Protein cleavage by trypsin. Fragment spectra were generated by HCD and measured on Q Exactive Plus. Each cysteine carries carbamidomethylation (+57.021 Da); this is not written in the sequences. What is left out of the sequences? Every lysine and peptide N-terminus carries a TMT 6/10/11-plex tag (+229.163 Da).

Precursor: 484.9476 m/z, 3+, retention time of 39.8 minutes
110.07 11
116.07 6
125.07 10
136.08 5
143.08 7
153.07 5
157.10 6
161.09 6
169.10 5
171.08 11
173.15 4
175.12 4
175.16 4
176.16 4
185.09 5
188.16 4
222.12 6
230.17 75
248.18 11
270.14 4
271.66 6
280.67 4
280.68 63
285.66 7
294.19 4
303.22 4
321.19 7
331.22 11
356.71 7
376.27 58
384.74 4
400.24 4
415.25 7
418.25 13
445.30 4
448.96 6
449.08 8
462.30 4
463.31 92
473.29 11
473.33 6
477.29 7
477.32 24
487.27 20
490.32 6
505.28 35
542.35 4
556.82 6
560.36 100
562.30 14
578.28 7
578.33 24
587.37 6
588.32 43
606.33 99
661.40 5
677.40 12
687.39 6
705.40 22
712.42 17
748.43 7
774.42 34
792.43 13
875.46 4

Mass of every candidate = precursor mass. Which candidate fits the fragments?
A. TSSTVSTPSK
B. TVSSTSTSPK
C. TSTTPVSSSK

A, which is TSSTVSTPSK. The b and y ion matches total 12 for A, 9 for B and 4 for C.

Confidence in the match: almost certain, 99%
Marked peaks:
y1+	376.27
y2+	463.31
y3+	560.36
y3++	280.68
y4+	661.40
y5+	748.43
b1+	331.22
b2+	418.25
b3+	505.28
b4+	606.33
b5+	705.40
b6+	792.43
y2-H2O+	445.30
y3-H2O+	542.35
y6-H2O++	415.25
b2-H2O+	400.24
b3-H2O+	487.27
b4-H2O+	588.32
b5-H2O+	687.39
b6-H2O+	774.42
b7-H2O+	875.46
a1+	303.22
a3+	477.29
a4+	578.33
a5+	677.40
internal PS-CO	157.10
internal PS	185.09
cleaved tag	230.17